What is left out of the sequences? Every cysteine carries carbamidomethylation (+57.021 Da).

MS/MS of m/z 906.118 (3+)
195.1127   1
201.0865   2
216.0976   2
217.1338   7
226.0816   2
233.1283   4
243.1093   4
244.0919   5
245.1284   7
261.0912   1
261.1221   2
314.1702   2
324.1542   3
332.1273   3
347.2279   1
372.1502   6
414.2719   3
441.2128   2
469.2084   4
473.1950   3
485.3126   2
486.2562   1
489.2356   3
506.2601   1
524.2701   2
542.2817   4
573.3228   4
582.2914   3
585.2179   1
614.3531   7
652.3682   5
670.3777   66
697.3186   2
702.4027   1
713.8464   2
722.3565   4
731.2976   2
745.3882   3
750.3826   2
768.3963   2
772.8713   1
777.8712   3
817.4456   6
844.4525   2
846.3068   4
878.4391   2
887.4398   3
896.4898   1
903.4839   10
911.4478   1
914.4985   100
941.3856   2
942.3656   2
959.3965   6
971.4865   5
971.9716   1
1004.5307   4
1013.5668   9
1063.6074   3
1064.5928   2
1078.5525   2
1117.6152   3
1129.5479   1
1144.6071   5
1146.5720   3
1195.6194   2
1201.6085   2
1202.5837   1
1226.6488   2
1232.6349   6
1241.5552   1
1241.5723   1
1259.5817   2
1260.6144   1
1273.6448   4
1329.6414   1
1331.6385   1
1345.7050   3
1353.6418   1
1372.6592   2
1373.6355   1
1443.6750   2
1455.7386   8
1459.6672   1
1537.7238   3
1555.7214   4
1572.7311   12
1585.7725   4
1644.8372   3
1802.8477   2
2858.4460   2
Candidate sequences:
1. NEQTEEDIKTALAEMVPFPPESIK - almost certain, 99%
Elemental formula: C119H190N28O42S
From protein: RRM domain-containing protein (NEMVEDRAFT_v1g101837, A7S2H6)
Position in protein: 109-132
Organism: Nematostella vectensis
Observed mass: 2715.332 Da
Explained peaks: 195.1127 PP internal, 201.0865 AE internal, 216.0976 a2, 217.1338 PF-CO internal, 226.0816 b2-H2O, 244.0919 b2, 245.1284 PF internal, 261.0912 EM internal, 314.1702 LAE internal, 324.1542 PPE internal, 332.1273 AEM internal, 347.2279 y3, 372.1502 b3, 414.2719 IKTA internal, 473.1950 b4, 486.2562 EDIK internal, 524.2701 PPESI internal, 573.3228 y5, 585.2179 b5-NH3, 652.3682 y6-H2O, 670.3777 y6, 713.8464 b13-NH3++, 722.3565 b13++, 731.2976 b6, 777.8712 b14-H2O++, 817.4456 y7, 846.3068 b7, 896.4898 y8-H2O, 914.4985 y8, 941.3856 b8-H2O, 942.3656 b8-NH3, 959.3965 b8, 1013.5668 y9, 1144.6071 y10, 1241.5723 b11-H2O, 1259.5817 b11, 1273.6448 y11, 1372.6592 b12, 1443.6750 b13, 1555.7214 b14-NH3, 1572.7311 b14, 1802.8477 b16

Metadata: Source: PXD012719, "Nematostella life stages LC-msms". The sample comes from Nematostella vectensis. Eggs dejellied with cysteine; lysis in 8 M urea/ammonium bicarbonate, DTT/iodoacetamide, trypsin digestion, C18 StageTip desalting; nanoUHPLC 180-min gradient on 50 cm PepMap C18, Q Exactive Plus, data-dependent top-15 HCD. Enzyme used for proteolysis: trypsin. The software merged each recognised isotope cluster into one peak at charge 1.